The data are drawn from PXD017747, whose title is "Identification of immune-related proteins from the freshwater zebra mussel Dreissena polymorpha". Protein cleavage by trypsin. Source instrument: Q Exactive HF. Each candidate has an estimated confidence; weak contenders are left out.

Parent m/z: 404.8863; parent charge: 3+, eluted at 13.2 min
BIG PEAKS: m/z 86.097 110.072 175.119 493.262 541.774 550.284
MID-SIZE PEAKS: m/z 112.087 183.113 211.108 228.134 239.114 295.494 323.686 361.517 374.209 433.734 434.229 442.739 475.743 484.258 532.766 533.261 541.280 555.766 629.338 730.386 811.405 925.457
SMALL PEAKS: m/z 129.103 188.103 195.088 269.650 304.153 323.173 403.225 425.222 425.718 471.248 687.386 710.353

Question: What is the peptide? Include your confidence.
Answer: LNTHTSRLDR (near certain)

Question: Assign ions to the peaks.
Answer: {"86.10": "immonium L/I", "175.12": "y1", "550.28": "y9^2+", "493.26": "y8^2+", "541.77": "y9-17^2+", "110.07": "immonium H", "442.74": "y7^2+", "374.21": "y6^2+", "541.28": "y9-18^2+", "239.11": "internal-TH", "730.39": "y6-17", "228.13": "b2", "484.26": "y8-18^2+", "433.73": "y7-18^2+", "323.69": "y5^2+", "295.49": "y7^3+", "434.23": "y7-17^2+", "112.09": "immonium R-17", "211.11": "b2-17", "629.34": "y5-17"}